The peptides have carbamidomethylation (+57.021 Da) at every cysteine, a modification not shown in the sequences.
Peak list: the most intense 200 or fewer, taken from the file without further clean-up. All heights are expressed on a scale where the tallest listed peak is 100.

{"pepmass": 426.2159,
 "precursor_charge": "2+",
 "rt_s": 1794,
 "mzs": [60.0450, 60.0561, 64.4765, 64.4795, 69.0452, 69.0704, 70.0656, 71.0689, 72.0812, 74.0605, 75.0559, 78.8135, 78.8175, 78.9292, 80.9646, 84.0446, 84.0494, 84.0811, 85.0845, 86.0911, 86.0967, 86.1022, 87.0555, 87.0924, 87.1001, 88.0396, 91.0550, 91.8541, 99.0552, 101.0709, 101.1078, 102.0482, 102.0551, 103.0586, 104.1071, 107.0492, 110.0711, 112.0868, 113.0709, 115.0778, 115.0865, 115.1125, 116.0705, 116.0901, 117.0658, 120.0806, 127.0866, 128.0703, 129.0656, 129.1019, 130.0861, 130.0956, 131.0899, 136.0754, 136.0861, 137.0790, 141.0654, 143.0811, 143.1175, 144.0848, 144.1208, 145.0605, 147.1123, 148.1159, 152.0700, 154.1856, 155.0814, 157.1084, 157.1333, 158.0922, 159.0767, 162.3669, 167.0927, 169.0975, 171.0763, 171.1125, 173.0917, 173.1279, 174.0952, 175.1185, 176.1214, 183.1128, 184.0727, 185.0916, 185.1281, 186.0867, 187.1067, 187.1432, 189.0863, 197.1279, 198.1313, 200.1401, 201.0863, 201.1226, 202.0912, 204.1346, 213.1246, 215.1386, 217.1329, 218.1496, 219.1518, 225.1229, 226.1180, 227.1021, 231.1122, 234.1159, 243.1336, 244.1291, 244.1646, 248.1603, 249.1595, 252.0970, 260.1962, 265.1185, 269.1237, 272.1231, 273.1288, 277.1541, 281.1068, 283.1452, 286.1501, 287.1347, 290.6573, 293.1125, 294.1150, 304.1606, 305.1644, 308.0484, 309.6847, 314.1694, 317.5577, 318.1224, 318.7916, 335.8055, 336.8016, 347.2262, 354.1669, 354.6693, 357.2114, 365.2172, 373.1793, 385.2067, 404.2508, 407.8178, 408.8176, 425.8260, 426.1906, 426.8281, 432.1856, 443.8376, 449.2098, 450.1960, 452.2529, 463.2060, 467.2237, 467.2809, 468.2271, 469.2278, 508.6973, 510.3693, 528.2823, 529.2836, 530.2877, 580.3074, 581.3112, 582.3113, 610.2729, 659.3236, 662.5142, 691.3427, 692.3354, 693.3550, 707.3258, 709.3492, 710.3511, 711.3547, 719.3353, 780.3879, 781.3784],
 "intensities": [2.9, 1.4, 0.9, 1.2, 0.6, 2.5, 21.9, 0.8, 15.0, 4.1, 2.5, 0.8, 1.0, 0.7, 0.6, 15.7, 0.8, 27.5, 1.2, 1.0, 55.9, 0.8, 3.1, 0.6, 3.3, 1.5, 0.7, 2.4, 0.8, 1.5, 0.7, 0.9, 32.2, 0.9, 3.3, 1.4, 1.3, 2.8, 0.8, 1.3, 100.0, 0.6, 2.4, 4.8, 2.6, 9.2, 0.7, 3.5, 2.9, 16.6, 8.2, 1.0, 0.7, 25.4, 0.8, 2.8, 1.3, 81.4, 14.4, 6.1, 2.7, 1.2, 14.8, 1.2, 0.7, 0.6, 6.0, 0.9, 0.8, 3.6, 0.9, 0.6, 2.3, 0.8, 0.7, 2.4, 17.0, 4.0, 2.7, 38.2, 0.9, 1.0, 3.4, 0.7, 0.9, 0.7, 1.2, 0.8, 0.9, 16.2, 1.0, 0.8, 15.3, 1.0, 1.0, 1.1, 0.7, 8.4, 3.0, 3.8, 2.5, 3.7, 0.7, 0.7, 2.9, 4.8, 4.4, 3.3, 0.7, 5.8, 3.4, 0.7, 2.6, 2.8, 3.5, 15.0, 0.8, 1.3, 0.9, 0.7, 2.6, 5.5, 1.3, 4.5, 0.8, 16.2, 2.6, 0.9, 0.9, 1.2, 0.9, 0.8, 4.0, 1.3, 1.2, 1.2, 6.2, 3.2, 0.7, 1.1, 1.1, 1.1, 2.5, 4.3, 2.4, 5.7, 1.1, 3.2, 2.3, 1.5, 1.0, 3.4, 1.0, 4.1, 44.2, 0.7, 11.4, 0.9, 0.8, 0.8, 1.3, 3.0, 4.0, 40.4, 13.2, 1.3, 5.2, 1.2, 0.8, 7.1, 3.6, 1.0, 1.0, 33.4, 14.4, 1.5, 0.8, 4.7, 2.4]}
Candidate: AAELYER (firm, 99%)
Modifications: none
Formula: C37H58N10O13
Calculated mass: 850.4185 Da
Intensity explained: 65%
Bonds covered: 6 of 6
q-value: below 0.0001
Species: Saccharomyces cerevisiae
Order taken from the database: none
Peak assignments: imm E-H2O = 84.0446, imm L/I = 86.0967, imm E = 102.0551, imm E isotope = 103.0586, imm R-NH3 = 112.0868, a2 = 115.0865, a2 isotope = 116.0901, imm Y = 136.0754, imm Y isotope = 137.0790, b2 = 143.0811, b2 isotope = 144.0848, y1-H2O = 157.1084, y1-NH3 = 158.0922, internal AE-CO = 173.0917, internal AE-CO isotope = 174.0952, y1 = 175.1185, y1 isotope = 176.1214, internal AE = 201.0863, internal AE isotope = 202.0912, internal EL-CO = 215.1386, internal EL-H2O = 225.1229, internal EL = 243.1336, a3 = 244.1291, internal LY-CO = 249.1595, internal YE-CO = 265.1185, b3 = 272.1231, b3 isotope = 273.1288, internal LY = 277.1541, y2-H2O = 286.1501, y2-NH3 = 287.1347, y4++ = 290.6573, internal YE = 293.1125, internal YE isotope = 294.1150, y2 = 304.1606, y2 isotope = 305.1644, internal AEL = 314.1694, a4 = 357.2114, b4 = 385.2067, y3-H2O = 449.2098, y3-NH3 = 450.1960, y3 = 467.2237, y3 isotope = 468.2271, y3 2nd isotope = 469.2278, y4 = 580.3074, y4 isotope = 581.3112, y4 2nd isotope = 582.3113, y5-H2O = 691.3427, y5 = 709.3492, y5 isotope = 710.3511, y5 2nd isotope = 711.3547, y6 = 780.3879

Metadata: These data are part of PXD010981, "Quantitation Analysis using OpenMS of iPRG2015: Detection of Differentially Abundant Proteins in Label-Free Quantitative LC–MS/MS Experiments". organism=Saccharomyces cerevisiae. Experimental condition: strain: S288c (ATCC 204508); material: tryptic digest of whole cells with spiked-in protein digests; spike-in mixture: sample 1. Protease for the digest: trypsin. Data were collected with HCD fragmentation on Q Exactive.